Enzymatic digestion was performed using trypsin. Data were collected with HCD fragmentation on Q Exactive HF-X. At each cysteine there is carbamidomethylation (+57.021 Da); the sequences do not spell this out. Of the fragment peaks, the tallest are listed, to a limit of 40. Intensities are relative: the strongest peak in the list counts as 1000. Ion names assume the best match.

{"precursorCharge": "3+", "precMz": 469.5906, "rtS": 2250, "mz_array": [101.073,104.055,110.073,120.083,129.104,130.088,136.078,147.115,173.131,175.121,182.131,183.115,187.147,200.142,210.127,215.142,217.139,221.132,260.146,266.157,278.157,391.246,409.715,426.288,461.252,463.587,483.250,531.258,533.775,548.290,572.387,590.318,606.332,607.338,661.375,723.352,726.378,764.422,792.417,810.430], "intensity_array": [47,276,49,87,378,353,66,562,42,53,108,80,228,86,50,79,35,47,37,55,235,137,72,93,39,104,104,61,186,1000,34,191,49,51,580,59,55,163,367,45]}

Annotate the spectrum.
mz,ion
175.121,y1 +R
266.157,y4++ +EAR
409.715,y7++ +ATD
483.250,y8++ +F
533.775,y9++ +T
590.318,y10++ +I
210.127,b2-H2O
101.073,a1
200.142,a2
463.587,parent-H2O+++
120.083,imm. F

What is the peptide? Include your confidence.
  QVITFATDEARR: almost certain

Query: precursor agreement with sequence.
The calculated value is m/z 469.5844, and the resulting error is +13.2 ppm.

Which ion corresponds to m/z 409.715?
m/z 409.715 is identified as y7++, representing the last 7 residues (ATDEARR), charge 2+.

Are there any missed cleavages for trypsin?
Missed sites: 1, after R11.

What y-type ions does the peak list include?
y1, y4, y7, y8, y9 and y10.